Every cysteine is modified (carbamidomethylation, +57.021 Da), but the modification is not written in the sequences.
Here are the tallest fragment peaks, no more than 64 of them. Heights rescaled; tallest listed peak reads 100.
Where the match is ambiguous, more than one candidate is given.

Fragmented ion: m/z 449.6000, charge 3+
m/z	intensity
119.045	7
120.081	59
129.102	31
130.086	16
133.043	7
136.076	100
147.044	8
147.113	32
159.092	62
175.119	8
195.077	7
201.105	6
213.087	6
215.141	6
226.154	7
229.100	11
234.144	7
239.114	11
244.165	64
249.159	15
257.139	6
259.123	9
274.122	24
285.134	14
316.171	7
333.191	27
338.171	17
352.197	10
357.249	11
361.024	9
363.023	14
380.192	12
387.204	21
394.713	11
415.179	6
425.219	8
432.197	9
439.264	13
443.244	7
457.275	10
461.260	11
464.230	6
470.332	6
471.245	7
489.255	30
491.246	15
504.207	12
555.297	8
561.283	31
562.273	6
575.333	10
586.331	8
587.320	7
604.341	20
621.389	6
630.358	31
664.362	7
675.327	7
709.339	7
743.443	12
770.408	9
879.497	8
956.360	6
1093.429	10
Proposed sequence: KLNTFICLLPK
Certainty: 0.99
Formula: C63H107N15O15S | Neutral mass: 1345.778 Da | Residues whose order the peaks leave open: K1-T4
Ions assigned: 244.165 (y2); 120.081 (imm. F); 147.113 (y1); 630.358 (y5); 129.102 (y1-H2O); 387.204 (internal-ICL); 604.341 (b5); 130.086 (y1-NH3); 439.264 (b4-H2O); 743.443 (y6); 357.249 (y3); 457.275 (b4); 586.331 (b5-H2O); 226.154 (y2-H2O); 133.043 (imm. C(cam)); 587.320 (b5-NH3); 470.332 (y4)
Probable second peptide in the scan: HTIHWLPMWK/3 at m/z 450.24, with 239.114 (b2); 333.191 (y2); 352.197 (b3); 464.230 (y3); 489.255 (b4); 561.283 (y4)

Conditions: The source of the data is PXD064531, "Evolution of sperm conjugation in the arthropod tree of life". Cleavage enzyme: trypsin. Acquisition instrument: Orbitrap Fusion Lumos.